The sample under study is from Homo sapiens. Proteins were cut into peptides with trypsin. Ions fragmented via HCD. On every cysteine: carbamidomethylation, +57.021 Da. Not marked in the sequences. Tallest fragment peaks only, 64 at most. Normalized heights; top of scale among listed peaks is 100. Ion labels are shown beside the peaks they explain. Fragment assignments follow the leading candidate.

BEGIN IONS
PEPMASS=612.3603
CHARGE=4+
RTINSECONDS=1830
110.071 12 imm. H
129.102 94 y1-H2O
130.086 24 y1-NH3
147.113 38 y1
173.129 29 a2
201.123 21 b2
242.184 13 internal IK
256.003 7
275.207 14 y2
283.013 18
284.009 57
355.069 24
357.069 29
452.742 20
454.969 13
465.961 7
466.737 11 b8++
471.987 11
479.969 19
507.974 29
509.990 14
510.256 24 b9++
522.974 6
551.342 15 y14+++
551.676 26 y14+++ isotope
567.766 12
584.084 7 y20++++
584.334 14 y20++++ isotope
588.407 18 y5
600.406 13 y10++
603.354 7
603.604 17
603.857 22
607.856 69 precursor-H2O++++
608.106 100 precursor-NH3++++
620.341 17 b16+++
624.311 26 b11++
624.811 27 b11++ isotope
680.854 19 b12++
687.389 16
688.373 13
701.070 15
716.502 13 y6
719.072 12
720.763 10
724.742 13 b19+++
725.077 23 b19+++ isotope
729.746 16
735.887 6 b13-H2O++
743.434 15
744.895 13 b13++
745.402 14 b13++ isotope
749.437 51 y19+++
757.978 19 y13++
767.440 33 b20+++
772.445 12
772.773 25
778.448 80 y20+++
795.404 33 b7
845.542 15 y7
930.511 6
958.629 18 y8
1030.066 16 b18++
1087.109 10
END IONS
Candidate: LSSVDRHHSVEIKIEKTVIKK [near certain, 99%]
Modifications: none
Chemical formula: C108H188N32O32
Share of listed intensity explained: 68%
Bonds covered: 14 of 20
Protein match: Scaffold attachment factor B2 (SAFB2, Q14151)
Taxon: Homo sapiens
Precursor neutral mass: 2445.412 Da
Residues whose order the peaks leave open: S3-H7, V10-E11, T17-V18